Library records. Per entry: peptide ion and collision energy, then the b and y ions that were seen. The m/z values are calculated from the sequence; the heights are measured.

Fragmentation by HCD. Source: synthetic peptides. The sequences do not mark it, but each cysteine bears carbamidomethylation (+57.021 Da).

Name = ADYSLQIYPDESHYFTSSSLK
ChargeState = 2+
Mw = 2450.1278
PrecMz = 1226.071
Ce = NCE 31
n | MZ | RelativeIntensity [%] | annotation
1 | 147.11 | 2 | y1
2 | 187.07 | 1 | b2
3 | 260.20 | 2 | y2
4 | 347.23 | 3 | y3
5 | 350.13 | 5 | b3
6 | 434.26 | 3 | y4
7 | 437.17 | 8 | b4
8 | 521.29 | 7 | y5
9 | 550.25 | 7 | b5
10 | 622.34 | 9 | y6
11 | 678.31 | 23 | b6
12 | 700.82 | 1 | y12++
13 | 749.35 | 13 | y13++
14 | 769.41 | 16 | y7
15 | 791.39 | 14 | b7
16 | 830.88 | 11 | y14++
17 | 887.42 | 3 | y15++
18 | 932.47 | 16 | y8
19 | 951.45 | 1 | y16++
20 | 954.46 | 4 | b8
21 | 1007.99 | 1 | y17++
22 | 1051.51 | 1 | y18++
23 | 1051.51 | 1 | b9
24 | 1069.53 | 8 | y9
25 | 1133.04 | 1 | y19++
26 | 1156.56 | 8 | y10
27 | 1285.61 | 13 | y11
28 | 1382.61 | 1 | b12
29 | 1400.63 | 7 | y12
30 | 1497.69 | 100 | y13
31 | 1519.67 | 1 | b13
32 | 1660.75 | 58 | y14
33 | 1682.73 | 1 | b14
34 | 1773.83 | 17 | y15
35 | 1901.89 | 2 | y16
$$$$

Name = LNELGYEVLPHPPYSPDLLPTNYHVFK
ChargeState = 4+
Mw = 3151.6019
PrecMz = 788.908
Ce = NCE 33
n | MZ | RelativeIntensity [%] | annotation
1 | 147.11 | 7 | y1
2 | 197.13 | 3 | y3++
3 | 228.13 | 40 | b2
4 | 294.18 | 8 | y2
5 | 357.18 | 52 | b3
6 | 393.25 | 5 | y3
7 | 454.73 | 2 | y7++
8 | 470.26 | 7 | b4
9 | 503.26 | 58 | y8++
10 | 527.28 | 3 | b5
11 | 530.31 | 10 | y4
12 | 559.80 | 5 | y9++
13 | 690.35 | 3 | b6
14 | 693.37 | 4 | y5
15 | 722.39 | 2 | y12++
16 | 807.41 | 9 | y6
17 | 819.39 | 2 | b7
18 | 908.46 | 12 | y7
19 | 918.46 | 7 | b8
20 | 944.49 | 14 | y16++
21 | 961.47 | 3 | b17++
22 | 1005.52 | 100 | y8
23 | 1013.02 | 3 | y17++
24 | 1018.01 | 2 | b18++
25 | 1031.54 | 3 | b9
26 | 1061.54 | 4 | y18++
27 | 1118.08 | 3 | y19++
28 | 1118.60 | 15 | y9
29 | 1167.62 | 2 | y20++
30 | 1232.14 | 2 | y21++
31 | 1265.65 | 2 | b11
32 | 1443.76 | 2 | y12
33 | 1459.76 | 1 | b13
34 | 1887.96 | 2 | y16
$$$$

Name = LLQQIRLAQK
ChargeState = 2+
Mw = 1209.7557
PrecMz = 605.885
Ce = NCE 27
n | MZ | RelativeIntensity [%] | annotation
1 | 147.11 | 41 | y1
2 | 227.18 | 24 | b2
3 | 346.21 | 15 | y3
4 | 355.23 | 13 | b3
5 | 483.29 | 16 | b4
6 | 492.80 | 100 | y8++
7 | 549.34 | 53 | y9++
8 | 615.39 | 27 | y5
9 | 728.48 | 28 | y6
10 | 856.54 | 57 | y7
11 | 936.60 | 46 | b8
12 | 984.59 | 75 | y8
13 | 1064.66 | 52 | b9
$$$$

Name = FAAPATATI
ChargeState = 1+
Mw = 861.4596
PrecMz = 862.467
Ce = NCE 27
n | MZ | RelativeIntensity [%] | annotation
1 | 219.11 | 6 | b2
2 | 233.15 | 6 | y2
3 | 290.15 | 10 | b3
4 | 405.23 | 4 | y4
5 | 458.24 | 11 | b5
6 | 559.29 | 23 | b6
7 | 573.32 | 100 | y6
8 | 630.32 | 17 | b7
9 | 644.36 | 22 | y7
10 | 731.37 | 9 | b8
$$$$

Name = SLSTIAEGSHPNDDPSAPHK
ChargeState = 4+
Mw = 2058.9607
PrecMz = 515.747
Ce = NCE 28
n | MZ | RelativeIntensity [%] | annotation
1 | 147.11 | 4 | y1
2 | 191.12 | 1 | y3++
3 | 201.12 | 45 | b2
4 | 226.63 | 1 | y4++
5 | 288.16 | 6 | b3
6 | 318.68 | 38 | y6++
7 | 376.19 | 1 | y7++
8 | 381.22 | 14 | y3
9 | 389.20 | 2 | b4
10 | 452.26 | 4 | y4
11 | 492.24 | 3 | b10++
12 | 496.56 | 2 | y14+++
13 | 520.23 | 13 | y15+++
14 | 539.25 | 8 | y10++
15 | 557.93 | 16 | y16+++
16 | 591.61 | 4 | y17+++
17 | 607.78 | 3 | y11++
18 | 620.62 | 3 | y18+++
19 | 636.35 | 24 | y6
20 | 651.30 | 3 | y12++
21 | 679.81 | 30 | y13++
22 | 744.33 | 37 | y14++
23 | 751.37 | 2 | y7
24 | 779.85 | 100 | y15++
25 | 836.39 | 35 | y16++
26 | 1077.50 | 7 | y10
$$$$

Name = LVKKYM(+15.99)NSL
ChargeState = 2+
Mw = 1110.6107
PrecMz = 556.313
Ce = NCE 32
n | MZ | RelativeIntensity [%] | annotation
1 | 132.10 | 11 | y1
2 | 213.16 | 41 | b2
3 | 219.13 | 28 | y2
4 | 333.18 | 6 | y3
5 | 341.25 | 2 | b3
6 | 390.23 | 2 | b6++
7 | 447.25 | 5 | b7++
8 | 450.24 | 37 | y7++
9 | 469.35 | 6 | b4
10 | 480.21 | 6 | y4
11 | 490.77 | 18 | b8++
12 | 499.77 | 48 | y8++
13 | 632.41 | 9 | b5
14 | 643.28 | 8 | y5
15 | 771.37 | 33 | y6
16 | 779.45 | 7 | b6
17 | 893.49 | 6 | b7
18 | 899.47 | 100 | y7
19 | 980.52 | 4 | b8
20 | 998.53 | 19 | y8
$$$$

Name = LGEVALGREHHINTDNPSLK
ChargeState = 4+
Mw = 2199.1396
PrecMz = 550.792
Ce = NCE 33
n | MZ | RelativeIntensity [%] | annotation
1 | 147.11 | 17 | y1
2 | 171.11 | 24 | b2
3 | 260.20 | 8 | y2
4 | 300.16 | 9 | b3
5 | 347.23 | 1 | y3
6 | 444.28 | 9 | y4
7 | 470.26 | 3 | b5
8 | 476.26 | 1 | b13+++
9 | 501.27 | 4 | y9++
10 | 520.93 | 2 | y13+++
11 | 531.79 | 1 | b10++
12 | 539.94 | 2 | y14+++
13 | 558.32 | 9 | y5
14 | 569.80 | 13 | y10++
15 | 577.64 | 3 | y15+++
16 | 600.32 | 10 | b11++
17 | 601.32 | 18 | y16+++
18 | 634.34 | 25 | y17+++
19 | 638.33 | 8 | y11++
20 | 673.35 | 5 | y6
21 | 677.35 | 23 | y18+++
22 | 685.35 | 3 | b19+++
23 | 696.36 | 100 | y19+++
24 | 702.85 | 2 | y12++
25 | 774.40 | 5 | y7
26 | 809.41 | 8 | y14++
27 | 865.95 | 5 | y15++
28 | 888.44 | 17 | y8
29 | 901.47 | 11 | y16++
30 | 951.00 | 3 | y17++
31 | 1001.53 | 8 | y9
$$$$

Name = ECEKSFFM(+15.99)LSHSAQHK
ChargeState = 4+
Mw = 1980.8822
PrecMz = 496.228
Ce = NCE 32
n | MZ | RelativeIntensity [%] | annotation
1 | 147.11 | 51 | y1
2 | 284.17 | 19 | y2
3 | 285.65 | 5 | y5++
4 | 290.08 | 9 | b2
5 | 354.18 | 21 | y6++
6 | 397.70 | 22 | y7++
7 | 401.20 | 15 | y10+++
8 | 412.23 | 6 | y3
9 | 454.24 | 48 | y8++
10 | 483.27 | 15 | y4
11 | 521.93 | 17 | y13+++
12 | 527.76 | 100 | y9++
13 | 564.94 | 9 | y14+++
14 | 570.30 | 56 | y5
15 | 601.29 | 90 | y10++
16 | 612.60 | 10 | b15+++
17 | 618.29 | 20 | y15+++
18 | 674.83 | 16 | y11++
19 | 707.36 | 35 | y6
20 | 718.34 | 35 | y12++
21 | 794.39 | 32 | y7
22 | 907.47 | 18 | y8
$$$$